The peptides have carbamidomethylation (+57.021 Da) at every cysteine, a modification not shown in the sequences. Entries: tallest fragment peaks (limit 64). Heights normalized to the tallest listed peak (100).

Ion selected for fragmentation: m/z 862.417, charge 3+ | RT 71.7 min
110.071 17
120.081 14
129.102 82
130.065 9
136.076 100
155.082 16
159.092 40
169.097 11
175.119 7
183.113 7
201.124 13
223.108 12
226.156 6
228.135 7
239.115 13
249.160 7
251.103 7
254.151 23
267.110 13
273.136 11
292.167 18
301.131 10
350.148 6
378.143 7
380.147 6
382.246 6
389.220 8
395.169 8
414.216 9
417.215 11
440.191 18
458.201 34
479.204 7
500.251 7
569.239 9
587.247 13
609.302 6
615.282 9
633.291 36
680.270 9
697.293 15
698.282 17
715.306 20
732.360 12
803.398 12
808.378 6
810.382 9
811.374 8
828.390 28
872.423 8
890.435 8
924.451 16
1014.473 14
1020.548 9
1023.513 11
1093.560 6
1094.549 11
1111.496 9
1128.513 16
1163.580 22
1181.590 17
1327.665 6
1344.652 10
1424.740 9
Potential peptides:
* YKPGVYTDVASYLNWIQEHTNS	0.99
PTMs: none
Elemental formula: C118H169N29O37
Source protein: Coagulation factor XII (F12, A0A6J2DYT6)
Location: 577-598
Species: Zalophus californianus
Measured neutral mass: 2584.229 Da
Labelled peaks: 110.07 is Imm-H, 136.08 is Imm-Y, 155.08 is int PG, 159.09 is Imm-W, 223.11 is int SY-28, 226.16 is int KP, 228.14 is int LN, 239.12 is int HT, 251.10 is int SY, 254.15 is int PGV, 267.11 is int EH, 273.14 is int NW-28, 292.17 is b2, 301.13 is int NW, 380.15 is int YTD, 382.25 is int KPGV, 389.22 is b3, 395.17 is int QEH, 414.22 is int LNW, 417.22 is int PGVY, 440.19 is y4-18, 458.20 is y4, 569.24 is y5-18, 587.25 is y5, 633.29 is int PGVYTD, 697.29 is y6-18, 698.28 is y6-17, 715.31 is y6, 810.38 is y7-18, 828.39 is y7, 924.45 is b8, 1014.47 is y8, 1023.51 is b9, 1094.55 is b10, 1111.50 is y9-17, 1128.51 is y9, 1163.58 is b11-18, 1181.59 is b11, 1344.65 is b12

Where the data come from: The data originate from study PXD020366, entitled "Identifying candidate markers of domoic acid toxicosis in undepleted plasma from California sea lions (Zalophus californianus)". Sample organism: Zalophus californianus. Sample details: material: plasma, undepleted. The proteins had been digested by trypsin. The instrument used was Orbitrap Fusion Lumos.